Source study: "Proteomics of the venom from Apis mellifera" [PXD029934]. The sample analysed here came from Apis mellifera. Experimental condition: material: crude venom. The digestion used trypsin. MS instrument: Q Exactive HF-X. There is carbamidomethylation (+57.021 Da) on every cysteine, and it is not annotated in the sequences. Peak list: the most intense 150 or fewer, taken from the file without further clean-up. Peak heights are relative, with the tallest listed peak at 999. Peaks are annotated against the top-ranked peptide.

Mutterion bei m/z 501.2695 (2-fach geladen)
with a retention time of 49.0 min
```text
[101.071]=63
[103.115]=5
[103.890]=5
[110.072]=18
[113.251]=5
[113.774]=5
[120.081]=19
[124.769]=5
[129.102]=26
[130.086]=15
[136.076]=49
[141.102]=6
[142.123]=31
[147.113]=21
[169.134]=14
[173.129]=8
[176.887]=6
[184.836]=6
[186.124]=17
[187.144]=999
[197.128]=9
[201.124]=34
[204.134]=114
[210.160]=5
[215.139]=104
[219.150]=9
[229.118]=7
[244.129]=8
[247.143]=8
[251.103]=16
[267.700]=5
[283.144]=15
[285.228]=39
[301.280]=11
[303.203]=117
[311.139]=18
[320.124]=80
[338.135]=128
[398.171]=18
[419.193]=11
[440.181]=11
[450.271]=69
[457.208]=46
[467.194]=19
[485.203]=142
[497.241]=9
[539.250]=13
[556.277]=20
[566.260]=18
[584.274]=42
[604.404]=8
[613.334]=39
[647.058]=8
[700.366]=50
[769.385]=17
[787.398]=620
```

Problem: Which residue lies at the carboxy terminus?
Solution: The residue is lysine (K).

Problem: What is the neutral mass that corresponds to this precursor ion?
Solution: 1000.524 Da. Working: subtract the proton mass 1.00728 from the m/z, then multiply by 2.

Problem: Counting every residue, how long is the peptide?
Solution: Residue count: 9.

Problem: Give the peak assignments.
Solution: y1+ (147.113), y2+ (204.134), y3+ (303.203), y4+ (450.271), y5+ (613.334), y6+ (700.366), y7+ (787.398), b2+ (215.139), y1-H2O+ (129.102), y1-NH3+ (130.086), y2-H2O+ (186.124), y7-H2O+ (769.385), b2-H2O+ (197.128), a2+ (187.144), internal IS-CO (173.129), internal IS (201.124), internal FV-CO (219.150), internal FV (247.143), internal SY (251.103), internal YF-CO (283.144), internal YF (311.139), internal SSY-H2O (320.124), internal SSY (338.135), internal SYF (398.171), internal SSYF (485.203), internal SYFV (497.241), imm F (120.081), imm Y (136.076)

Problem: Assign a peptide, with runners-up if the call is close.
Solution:
  TISSYFVGK (99%)

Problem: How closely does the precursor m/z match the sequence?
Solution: The error is +1.5 ppm, given a calculated m/z of 501.2687.

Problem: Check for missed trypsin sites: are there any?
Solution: No, none.